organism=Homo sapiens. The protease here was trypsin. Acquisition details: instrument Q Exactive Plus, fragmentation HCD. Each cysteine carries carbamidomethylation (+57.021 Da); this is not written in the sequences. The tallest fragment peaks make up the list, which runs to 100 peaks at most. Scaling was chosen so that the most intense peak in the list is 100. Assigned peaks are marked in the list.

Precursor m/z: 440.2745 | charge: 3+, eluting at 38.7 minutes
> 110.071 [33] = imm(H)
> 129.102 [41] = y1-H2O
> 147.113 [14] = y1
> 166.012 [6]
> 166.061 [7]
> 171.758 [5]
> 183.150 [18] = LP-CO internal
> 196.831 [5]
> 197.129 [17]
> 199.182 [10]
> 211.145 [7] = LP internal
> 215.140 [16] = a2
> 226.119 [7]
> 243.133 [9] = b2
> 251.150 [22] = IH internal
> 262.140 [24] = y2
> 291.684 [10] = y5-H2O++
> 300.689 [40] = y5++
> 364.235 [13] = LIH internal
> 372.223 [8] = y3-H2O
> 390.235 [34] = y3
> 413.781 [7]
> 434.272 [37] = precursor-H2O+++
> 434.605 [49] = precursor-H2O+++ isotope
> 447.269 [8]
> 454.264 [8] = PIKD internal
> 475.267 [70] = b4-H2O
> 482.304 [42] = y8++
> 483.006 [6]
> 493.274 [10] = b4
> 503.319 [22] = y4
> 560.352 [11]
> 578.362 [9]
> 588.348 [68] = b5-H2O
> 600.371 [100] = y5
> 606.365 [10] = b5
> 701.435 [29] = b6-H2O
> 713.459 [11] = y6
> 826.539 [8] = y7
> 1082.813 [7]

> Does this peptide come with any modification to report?
No, none.

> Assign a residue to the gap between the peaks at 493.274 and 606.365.
Observed difference: 113.091. Matching residue: leucine or isoleucine (L/I). Residue mass: 113.084.

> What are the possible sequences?
ELIHLLPIKDK, probability 0.99

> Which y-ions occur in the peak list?
y1, y2, y3, y4, y5, y6, y7 and y8.

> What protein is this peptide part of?
Nucleolar complex protein 3 homolog (NOC3L, Q8WTT2), residues 148 to 158.